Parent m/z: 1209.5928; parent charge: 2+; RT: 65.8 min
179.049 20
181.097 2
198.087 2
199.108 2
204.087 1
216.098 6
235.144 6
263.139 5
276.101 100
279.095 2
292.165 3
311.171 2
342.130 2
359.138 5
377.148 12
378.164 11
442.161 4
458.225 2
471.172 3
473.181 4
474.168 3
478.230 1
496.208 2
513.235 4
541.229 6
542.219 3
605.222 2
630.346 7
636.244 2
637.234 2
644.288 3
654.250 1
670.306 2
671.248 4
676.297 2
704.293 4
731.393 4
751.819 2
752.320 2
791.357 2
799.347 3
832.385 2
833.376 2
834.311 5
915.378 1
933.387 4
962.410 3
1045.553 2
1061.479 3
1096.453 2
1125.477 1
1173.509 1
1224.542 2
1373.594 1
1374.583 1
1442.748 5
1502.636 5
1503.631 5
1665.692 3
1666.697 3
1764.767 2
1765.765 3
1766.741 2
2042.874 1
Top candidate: ASRE[Methyl]GEFANPQTASQVTPSLEGK
Reliability: very low, 15%
Competing matches: ASREGE[Methyl]FANPQTASQVTPSLEGK (very low, 15%); ASR[Methyl]EGEFANPQTASQVTPSLEGK (very low, 10%)
These differ only in where the modification sits.
Matched peaks for the first candidate: 630.35 y6; 731.39 y7; 1045.55 y10; 1442.75 y14

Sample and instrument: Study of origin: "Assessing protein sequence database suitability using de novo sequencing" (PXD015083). Conditions of this sample: organism: Leucoraja erinacea (little skate); material: ampullae of Lorenzini hydrogel; extract: tryptic digest, MCX solid phase extraction. Protease for the digest: trypsin. Fragmentation: HCD.